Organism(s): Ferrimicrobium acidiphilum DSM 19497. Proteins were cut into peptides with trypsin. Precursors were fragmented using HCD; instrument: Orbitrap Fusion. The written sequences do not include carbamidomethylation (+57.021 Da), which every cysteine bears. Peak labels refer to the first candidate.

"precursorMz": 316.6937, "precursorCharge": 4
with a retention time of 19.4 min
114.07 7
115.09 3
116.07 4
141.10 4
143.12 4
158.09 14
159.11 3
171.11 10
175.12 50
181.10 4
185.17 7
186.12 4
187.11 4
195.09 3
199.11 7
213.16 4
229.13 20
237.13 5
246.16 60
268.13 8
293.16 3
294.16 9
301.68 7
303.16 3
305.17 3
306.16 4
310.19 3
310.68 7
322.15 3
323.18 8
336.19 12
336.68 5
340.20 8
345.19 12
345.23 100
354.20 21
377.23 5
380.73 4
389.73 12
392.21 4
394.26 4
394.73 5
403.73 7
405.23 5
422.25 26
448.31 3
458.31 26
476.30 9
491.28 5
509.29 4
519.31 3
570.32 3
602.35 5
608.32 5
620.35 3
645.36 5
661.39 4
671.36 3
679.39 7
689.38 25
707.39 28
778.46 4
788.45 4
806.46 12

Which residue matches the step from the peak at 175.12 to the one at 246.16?
The gap amounts to 71.04; the matching residue is alanine (A) at residue mass 71.04.

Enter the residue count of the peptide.
Residues: 12.

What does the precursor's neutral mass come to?
Neutral mass: 1262.746 Da; formula: (m/z − 1.00728) × 4.

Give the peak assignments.
175.12 -> y1 | 246.16 -> y2 | 345.23 -> y3 | 458.31 -> y4 | 186.12 -> b2 | 323.18 -> b3 | 422.25 -> b4 | 519.31 -> b5 | 620.35 -> b6 | 310.68 -> b6++ | 707.39 -> b7 | 354.20 -> b7++ | 806.46 -> b8 | 403.73 -> b8++ | 158.09 -> y1-NH3 | 229.13 -> y2-NH3 | 305.17 -> b3-H2O | 306.16 -> b3-NH3 | 405.23 -> b4-NH3 | 602.35 -> b6-H2O | 301.68 -> b6-H2O++ | 689.38 -> b7-H2O | 345.19 -> b7-H2O++ | 788.45 -> b8-H2O | 394.73 -> b8-H2O++ | 394.26 -> a4 | 679.39 -> a7 | 778.46 -> a8 | 143.12 -> int. VA-CO | 159.11 -> int. SV-CO | 171.11 -> int. VA | 181.10 -> int. PT-H2O | 185.17 -> int. VL-CO | 187.11 -> int. SV | 195.09 -> int. GH | 199.11 -> int. PT | 213.16 -> int. VL | 237.13 -> int. HV | 294.16 -> int. GHV

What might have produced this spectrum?
KGHVPTSVLVAR, probability 99%

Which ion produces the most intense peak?
The ion observed at m/z 345.23 is y3. It represents the last 3 residues (VAR), charge 1+.

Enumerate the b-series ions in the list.
b2, b3, b4, b5, b6, b7 and b8.

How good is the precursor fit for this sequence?
That is an error of -0.2 ppm, since the calculated m/z is 316.6938.